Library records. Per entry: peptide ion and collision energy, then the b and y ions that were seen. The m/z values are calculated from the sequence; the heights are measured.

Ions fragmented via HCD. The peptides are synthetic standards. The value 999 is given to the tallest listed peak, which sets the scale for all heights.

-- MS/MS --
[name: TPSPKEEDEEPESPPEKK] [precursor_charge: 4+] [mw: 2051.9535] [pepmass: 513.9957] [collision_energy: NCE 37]
147.113 | 230 = y_1
199.108 | 579 = b_2
251.155 | 80 = y_4²⁺
275.208 | 370 = y_2
286.140 | 120 = b_3
299.682 | 380 = y_5²⁺
343.198 | 100 = y_6²⁺
404.250 | 50 = y_3
442.703 | 50 = b_8²⁺
456.245 | 260 = y_8²⁺
501.303 | 879 = y_4
507.225 | 150 = b_9²⁺
571.746 | 210 = b_10²⁺
598.356 | 999 = y_5
620.272 | 70 = b_11²⁺
685.388 | 400 = y_6
728.310 | 110 = b_13²⁺
769.373 | 70 = b_7
814.430 | 120 = y_7
884.400 | 120 = b_8
911.483 | 180 = y_8
1013.442 | 170 = b_9
1142.485 | 230 = b_10

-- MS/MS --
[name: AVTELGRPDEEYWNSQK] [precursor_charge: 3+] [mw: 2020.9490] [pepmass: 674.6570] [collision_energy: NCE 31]
147.113 | 128 = y_1
171.113 | 372 = b_2
272.160 | 85 = b_3
275.171 | 21 = y_2
362.203 | 159 = y_3
401.203 | 42 = b_4
476.246 | 149 = y_4
662.326 | 128 = y_5
754.842 | 510 = y_12²⁺
811.384 | 617 = y_13²⁺
825.389 | 96 = y_6
875.905 | 298 = y_14²⁺
926.429 | 999 = y_15²⁺
954.432 | 32 = y_7
1083.474 | 53 = y_8
1295.554 | 53 = y_10

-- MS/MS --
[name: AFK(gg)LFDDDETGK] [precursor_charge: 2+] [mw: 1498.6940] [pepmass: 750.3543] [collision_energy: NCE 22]
147.113 | 10 = y_1
204.134 | 70 = y_2
219.113 | 20 = b_2
305.182 | 90 = y_3
434.225 | 50 = y_4
461.251 | 669 = b_3
549.251 | 60 = y_5
574.335 | 390 = b_4
641.302 | 999 = y_10²⁺
664.278 | 130 = y_6
714.836 | 160 = y_11²⁺
721.403 | 200 = b_5
779.305 | 340 = y_7
836.430 | 70 = b_6
926.374 | 719 = y_8
951.457 | 40 = b_7
1039.458 | 859 = y_9
1066.484 | 30 = b_8
1195.527 | 50 = b_9
1281.596 | 90 = y_10
1296.574 | 50 = b_10
1353.596 | 20 = b_11